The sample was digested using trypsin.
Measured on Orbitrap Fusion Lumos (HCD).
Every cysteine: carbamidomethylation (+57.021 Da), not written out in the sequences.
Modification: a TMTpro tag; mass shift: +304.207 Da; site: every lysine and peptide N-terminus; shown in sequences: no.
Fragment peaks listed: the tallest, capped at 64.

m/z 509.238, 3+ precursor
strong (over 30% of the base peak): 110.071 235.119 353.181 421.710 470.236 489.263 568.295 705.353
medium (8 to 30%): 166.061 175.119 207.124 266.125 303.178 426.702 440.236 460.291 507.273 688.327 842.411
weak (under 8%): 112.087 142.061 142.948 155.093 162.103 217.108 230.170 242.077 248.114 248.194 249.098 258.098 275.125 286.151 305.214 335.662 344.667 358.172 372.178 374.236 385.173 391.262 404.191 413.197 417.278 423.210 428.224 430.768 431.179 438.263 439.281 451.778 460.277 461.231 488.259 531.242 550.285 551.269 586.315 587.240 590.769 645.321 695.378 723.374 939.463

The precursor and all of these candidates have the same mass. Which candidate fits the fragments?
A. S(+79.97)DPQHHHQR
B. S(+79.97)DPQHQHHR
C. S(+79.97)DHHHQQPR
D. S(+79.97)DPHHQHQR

D. The counts of b and y ions that match are 8 for A, 6 for B, 5 for C and 11 for D.

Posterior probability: 99%
Labelled peaks: 175.12 is y1, 303.18 is y2, 440.24 is y3, 568.30 is y4, 705.35 is y5, 353.18 is y5++, 842.41 is y6, 421.71 is y6++, 939.46 is y7, 470.24 is y7++, 587.24 is b2, 286.15 is y2-NH3, 423.21 is y3-NH3, 550.29 is y4-H2O, 551.27 is y4-NH3, 688.33 is y5-NH3, 344.67 is y5-NH3++, 413.20 is y6-NH3++, 489.26 is b2-H3PO4, 586.32 is b3-H3PO4, 723.37 is b4-H3PO4, 207.12 is internal PH-CO, 235.12 is internal PH, 266.13 is internal HQ, 275.13 is internal HH, 372.18 is internal PHH, 531.24 is internal HQHQ, 110.07 is imm(H), 112.09 is imm(R-NH3), 305.21 is intact tag